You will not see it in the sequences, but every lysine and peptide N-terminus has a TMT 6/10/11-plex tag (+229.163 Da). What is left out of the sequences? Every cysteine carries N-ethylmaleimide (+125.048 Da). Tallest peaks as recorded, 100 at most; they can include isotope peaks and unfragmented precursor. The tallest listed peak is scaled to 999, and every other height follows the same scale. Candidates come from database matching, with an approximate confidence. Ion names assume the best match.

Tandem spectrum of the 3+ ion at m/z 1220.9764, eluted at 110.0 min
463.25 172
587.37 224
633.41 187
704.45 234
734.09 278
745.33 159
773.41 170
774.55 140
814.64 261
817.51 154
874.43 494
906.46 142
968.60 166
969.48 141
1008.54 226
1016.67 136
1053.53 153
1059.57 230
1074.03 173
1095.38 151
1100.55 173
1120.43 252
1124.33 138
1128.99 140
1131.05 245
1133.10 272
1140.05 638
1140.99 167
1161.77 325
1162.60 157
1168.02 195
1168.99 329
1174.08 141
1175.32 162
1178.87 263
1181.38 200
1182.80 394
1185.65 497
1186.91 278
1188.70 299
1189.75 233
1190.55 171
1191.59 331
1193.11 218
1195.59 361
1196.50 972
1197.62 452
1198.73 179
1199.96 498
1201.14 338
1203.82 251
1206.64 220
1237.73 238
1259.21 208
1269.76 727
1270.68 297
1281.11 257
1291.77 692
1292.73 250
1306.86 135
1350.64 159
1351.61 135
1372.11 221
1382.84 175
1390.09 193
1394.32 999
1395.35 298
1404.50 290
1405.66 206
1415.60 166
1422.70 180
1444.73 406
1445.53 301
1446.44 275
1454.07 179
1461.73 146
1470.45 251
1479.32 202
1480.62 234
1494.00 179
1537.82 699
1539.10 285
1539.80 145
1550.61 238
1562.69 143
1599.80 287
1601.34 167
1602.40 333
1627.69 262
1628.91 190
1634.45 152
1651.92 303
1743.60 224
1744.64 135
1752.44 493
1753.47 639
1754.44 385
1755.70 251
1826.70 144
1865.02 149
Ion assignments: no ion series assigned
Possible peptides: no reliable match
Neutral mass: 3659.907 Da

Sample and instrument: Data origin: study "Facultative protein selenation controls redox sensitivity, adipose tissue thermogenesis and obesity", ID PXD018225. Sample source (organism): Mus musculus. The study developed a mass spectrometric method to detect selenium incorporated into proteins in place of sulfur, focusing on thermogenic adipose tissue in mice. It examined facultative selenocysteine incorporation at cysteine sites such as UCP1 C253 and the effect of dietary selenium supplementation. Proteins were subjected to digestion with trypsin. The peptide ions were fragmented by CID; the mass spectrometer was LTQ Orbitrap Velos. Low-resolution MS/MS; allow 0.5 m/z on fragment masses.